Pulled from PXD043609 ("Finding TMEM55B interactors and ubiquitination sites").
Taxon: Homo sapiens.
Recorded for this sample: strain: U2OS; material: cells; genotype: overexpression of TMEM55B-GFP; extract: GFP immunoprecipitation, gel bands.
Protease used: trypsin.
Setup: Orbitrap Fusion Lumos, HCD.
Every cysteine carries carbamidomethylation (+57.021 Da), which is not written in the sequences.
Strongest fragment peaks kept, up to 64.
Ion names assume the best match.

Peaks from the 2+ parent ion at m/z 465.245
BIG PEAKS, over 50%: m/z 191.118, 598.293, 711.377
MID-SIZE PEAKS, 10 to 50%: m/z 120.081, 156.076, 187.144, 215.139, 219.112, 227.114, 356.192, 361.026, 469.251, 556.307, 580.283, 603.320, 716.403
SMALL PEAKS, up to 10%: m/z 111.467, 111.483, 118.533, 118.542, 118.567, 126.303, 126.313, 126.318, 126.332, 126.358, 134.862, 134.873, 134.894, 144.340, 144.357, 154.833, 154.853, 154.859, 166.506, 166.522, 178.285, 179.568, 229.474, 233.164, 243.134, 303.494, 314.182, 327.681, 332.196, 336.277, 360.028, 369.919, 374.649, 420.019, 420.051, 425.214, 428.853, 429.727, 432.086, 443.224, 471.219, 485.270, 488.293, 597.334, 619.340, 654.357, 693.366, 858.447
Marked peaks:
y(1) +H: 156.076
y(2) +A: 227.114
y(3) +K[GG]: 469.251
y(4) +E: 598.293
y(5) +L: 711.377
y(5)^2: 356.192
y(6) +F: 858.447
y(6)^2: 429.727
b(2) +AF: 219.112
b(3) +L: 332.196
y(4)-H2O: 580.283
y(5)-H2O: 693.366
b(3)-H2O: 314.182
b(4)-H2O: 443.224
a(2): 191.118
internal LE-CO: 215.139
internal LE: 243.134
internal LEK[GG]: 485.270
internal LEK[GG]A: 556.307
imm(F): 120.081
Sequences that fit:
1. AFLEK[GG]AH [99%]
PTMs: a diglycine remnant of ubiquitin on K5
Chemical formula: C42H64N12O12
Calculated mass: 928.4767 Da
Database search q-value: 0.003
Source protein: Low molecular weight phosphotyrosine protein phosphatase (ACP1, P24666)
Protein's organism: Homo sapiens
Residues the ladder does not order: none